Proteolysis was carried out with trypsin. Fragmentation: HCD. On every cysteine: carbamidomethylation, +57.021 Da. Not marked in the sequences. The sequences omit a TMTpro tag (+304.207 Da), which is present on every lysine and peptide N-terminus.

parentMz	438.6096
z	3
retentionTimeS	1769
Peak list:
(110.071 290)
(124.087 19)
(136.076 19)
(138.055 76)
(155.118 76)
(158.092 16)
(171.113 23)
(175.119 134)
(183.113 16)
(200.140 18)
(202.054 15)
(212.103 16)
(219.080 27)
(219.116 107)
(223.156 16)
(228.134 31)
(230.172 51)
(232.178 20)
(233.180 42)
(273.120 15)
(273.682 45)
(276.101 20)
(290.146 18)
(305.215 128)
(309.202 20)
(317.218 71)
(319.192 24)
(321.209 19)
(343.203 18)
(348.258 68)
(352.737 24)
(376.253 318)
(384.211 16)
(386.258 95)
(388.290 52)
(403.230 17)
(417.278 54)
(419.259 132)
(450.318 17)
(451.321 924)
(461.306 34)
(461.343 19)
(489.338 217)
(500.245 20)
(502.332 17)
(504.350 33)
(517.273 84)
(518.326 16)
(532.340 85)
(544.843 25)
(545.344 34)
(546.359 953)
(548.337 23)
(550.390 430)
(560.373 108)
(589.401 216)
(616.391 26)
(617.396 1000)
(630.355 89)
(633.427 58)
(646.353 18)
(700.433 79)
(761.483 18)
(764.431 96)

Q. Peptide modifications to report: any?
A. Yes, namely oxidation on M5.

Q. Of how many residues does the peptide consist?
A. The peptide is 7 residues long.

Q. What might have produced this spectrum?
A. ALGAM[+15.9949]VK (confidence 99%)

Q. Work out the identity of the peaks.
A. 451.32 y1 | 550.39 y2 | 376.25 b1 | 489.34 b2 | 546.36 b3 | 617.40 b4 | 764.43 b5 | 633.43 y3-CH4SO | 761.48 y5-CH4SO | 700.43 b5-CH4SO | 348.26 a1 | 461.34 a2 | 589.40 a4 | 417.28 prec-CH4SO^3+ | 171.11 int. LG | 219.08 int. AM[+15.9949] | 276.10 int. GAM[+15.9949] | 305.22 cleaved tag

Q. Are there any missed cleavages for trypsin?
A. No site was missed.

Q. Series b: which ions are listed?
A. b1, b2, b3, b4 and b5.

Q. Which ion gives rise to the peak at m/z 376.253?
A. The peak at m/z 376.253 is the ion b1, which here means the first residue (A), charge 1+.

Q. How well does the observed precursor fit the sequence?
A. The deviation from the calculated m/z of 438.6084 is +2.7 ppm.